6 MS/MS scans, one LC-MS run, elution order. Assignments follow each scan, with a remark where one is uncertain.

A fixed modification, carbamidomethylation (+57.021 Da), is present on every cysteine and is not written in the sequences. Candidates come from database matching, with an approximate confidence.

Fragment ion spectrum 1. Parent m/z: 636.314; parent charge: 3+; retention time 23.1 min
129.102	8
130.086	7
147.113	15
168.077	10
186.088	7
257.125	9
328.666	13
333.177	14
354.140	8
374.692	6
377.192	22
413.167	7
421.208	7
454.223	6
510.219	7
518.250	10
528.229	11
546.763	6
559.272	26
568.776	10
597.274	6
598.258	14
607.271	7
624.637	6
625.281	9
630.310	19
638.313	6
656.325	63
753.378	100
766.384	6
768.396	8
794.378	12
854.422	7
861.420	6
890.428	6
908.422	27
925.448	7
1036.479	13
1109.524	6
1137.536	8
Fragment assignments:
147.113 → y1
333.177 → y3
559.272 → y5
656.325 → y6
328.666 → y6++
753.378 → y7
377.192 → y7++
854.422 → y8
768.396 → y14++
861.420 → y16++
186.088 → b2
257.125 → b3
925.448 → b9
129.102 → y1-H2O
130.086 → y1-NH3
638.313 → y6-H2O
168.077 → b2-H2O
354.140 → b4-H2O
597.274 → b6-H2O
598.258 → b6-NH3
794.378 → b8-NH3
908.422 → b9-NH3
454.223 → b9-H2O++
1036.479 → b10-NH3
518.250 → b10-H2O++
1137.536 → b11-NH3
568.776 → b11-H2O++
630.310 → precursor-H2O+++
413.167 → int(PEGE)
421.208 → int(PPPE)
510.219 → int(PPEGE)
607.271 → int(PPPEGE)
Candidate sequences:
#1 QGAN[+0.9840]SRPVNQTPPPEGEK - 0.99

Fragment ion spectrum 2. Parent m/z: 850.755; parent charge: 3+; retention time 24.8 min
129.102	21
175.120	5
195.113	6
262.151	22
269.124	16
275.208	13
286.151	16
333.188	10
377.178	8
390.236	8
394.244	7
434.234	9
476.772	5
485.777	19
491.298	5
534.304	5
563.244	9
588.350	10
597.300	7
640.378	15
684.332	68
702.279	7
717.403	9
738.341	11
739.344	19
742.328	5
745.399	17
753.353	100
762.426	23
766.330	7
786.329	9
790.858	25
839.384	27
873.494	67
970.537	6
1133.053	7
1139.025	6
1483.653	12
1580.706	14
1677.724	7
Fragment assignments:
275.208 → y2
390.236 → y3
640.378 → y5
1483.653 → y12
742.328 → y12++
1580.706 → y13
790.858 → y13++
839.384 → y14++
1133.053 → y20++
286.151 → b2
745.399 → b7
873.494 → b8
485.777 → b9++
534.304 → b10++
129.102 → y1-H2O
269.124 → b2-NH3
476.772 → b9-H2O++
717.403 → a7
195.113 → int(PP)
394.244 → int(PPAK)
491.298 → int(PPPAK)
588.350 → int(PPPPAK)
Candidate sequences:
#1 ERPPPPAKPPPDEEEEDHIDKK - 0.90

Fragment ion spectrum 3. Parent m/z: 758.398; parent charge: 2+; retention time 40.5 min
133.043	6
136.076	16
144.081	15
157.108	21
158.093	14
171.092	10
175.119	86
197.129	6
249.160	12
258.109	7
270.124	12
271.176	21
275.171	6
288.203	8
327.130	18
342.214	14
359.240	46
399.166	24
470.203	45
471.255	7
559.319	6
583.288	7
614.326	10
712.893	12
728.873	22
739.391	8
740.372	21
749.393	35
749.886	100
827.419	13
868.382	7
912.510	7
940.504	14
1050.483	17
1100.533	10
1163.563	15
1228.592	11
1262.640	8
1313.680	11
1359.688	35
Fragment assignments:
175.119 → y1
288.203 → y2
1050.483 → y8
1163.563 → y9
1262.640 → y10
1359.688 → y11
827.419 → b7
940.504 → b8
1100.533 → b9
1228.592 → b10
157.108 → y1-H2O
158.093 → y1-NH3
271.176 → y2-NH3
912.510 → a8
749.393 → precursor-H2O++
749.886 → precursor-NH3++
197.129 → int(PV)
133.043 → Imm-C(cam)
Candidate sequences:
#1 RPVISCNICQIR - 0.99

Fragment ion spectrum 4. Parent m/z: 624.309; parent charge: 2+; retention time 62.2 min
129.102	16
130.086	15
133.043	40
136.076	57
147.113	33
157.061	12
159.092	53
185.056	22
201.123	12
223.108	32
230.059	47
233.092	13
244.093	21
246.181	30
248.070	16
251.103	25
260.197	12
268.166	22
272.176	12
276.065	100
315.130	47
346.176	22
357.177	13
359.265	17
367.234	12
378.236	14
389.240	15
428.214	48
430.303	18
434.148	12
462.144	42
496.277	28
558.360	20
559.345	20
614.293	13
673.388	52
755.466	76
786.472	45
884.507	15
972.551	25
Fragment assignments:
147.113 → y1
246.181 → y2
359.265 → y3
430.303 → y4
558.360 → y5
673.388 → y6
786.472 → y7
972.551 → y8
276.065 → b2
462.144 → b3
129.102 → y1-H2O
130.086 → y1-NH3
133.043 → a1
248.070 → a2
434.148 → a3
244.093 → int(DQ)
315.130 → int(DQA)
357.177 → int(IDQ)
428.214 → int(IDQA)
159.092 → Imm-W
Candidate sequences:
#1 CDWIDQAIVK - 0.99

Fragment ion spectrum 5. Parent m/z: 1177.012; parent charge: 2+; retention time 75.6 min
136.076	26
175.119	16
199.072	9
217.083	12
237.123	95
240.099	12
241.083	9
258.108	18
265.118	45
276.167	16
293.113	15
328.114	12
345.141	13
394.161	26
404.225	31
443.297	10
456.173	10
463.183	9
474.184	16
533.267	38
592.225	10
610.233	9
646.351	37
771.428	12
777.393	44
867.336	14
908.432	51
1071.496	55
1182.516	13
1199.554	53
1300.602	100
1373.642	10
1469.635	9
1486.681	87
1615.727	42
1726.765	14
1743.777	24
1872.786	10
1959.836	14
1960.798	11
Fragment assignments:
175.119 → y1
276.167 → y2
404.225 → y3
533.267 → y4
646.351 → y5
777.393 → y6
908.432 → y7
1071.496 → y8
1199.554 → y9
1300.602 → y10
1486.681 → y11
1615.727 → y12
1743.777 → y13
265.118 → b2
394.161 → b3
610.233 → b5
867.336 → b7
1726.765 → y13-NH3
463.183 → b4-H2O
592.225 → b5-H2O
237.123 → a2
199.072 → int(ES-H2O)
217.083 → int(ES)
240.099 → int(EQ-H2O)
258.108 → int(EQ)
293.113 → int(YE)
345.141 → int(SEQ)
474.184 → int(ESEQ)
136.076 → Imm-Y
Candidate sequences:
#1 TYESEQEWTQYMMLEQTR - 0.99

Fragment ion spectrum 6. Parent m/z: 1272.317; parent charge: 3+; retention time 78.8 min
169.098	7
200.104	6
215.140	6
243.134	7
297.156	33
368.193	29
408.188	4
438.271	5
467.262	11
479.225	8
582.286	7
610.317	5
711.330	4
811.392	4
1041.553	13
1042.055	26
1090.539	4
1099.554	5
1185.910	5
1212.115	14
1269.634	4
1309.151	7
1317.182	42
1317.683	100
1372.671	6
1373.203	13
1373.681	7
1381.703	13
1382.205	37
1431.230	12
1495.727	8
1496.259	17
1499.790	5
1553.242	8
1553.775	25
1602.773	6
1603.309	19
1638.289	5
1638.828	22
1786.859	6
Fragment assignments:
1042.055 → y17++
1099.554 → y18++
1317.683 → y22++
1382.205 → y23++
1496.259 → y25++
1553.775 → y26++
1603.309 → y27++
1638.828 → y28++
243.134 → b2
610.317 → b6
1309.151 → y22-NH3++
1373.203 → y23-H2O++
215.140 → a2
169.098 → int(PA)
200.104 → int(AQ)
297.156 → int(PAQ)
368.193 → int(PAQA)
467.262 → int(PAQAV)
Candidate sequences:
#1 IEPAQAVDEVEPLPEDYYTRPVN[+0.9840]LTEVTTLQQR - 0.35
#2 IEPAQAVDEVEPLPEDYYTRPVNLTEVTTLQQ[+0.9840]R - 0.25
#3 IEPAQAVDEVEPLPEDYYTRPVNLTEVTTLQ[+0.9840]QR - 0.25

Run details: In terms of species, the sample is from Homo sapiens. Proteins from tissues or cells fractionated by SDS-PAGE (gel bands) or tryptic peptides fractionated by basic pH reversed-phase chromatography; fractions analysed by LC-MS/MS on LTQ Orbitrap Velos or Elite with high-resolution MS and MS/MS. The proteins were cleaved with trypsin. Fragmented by HCD.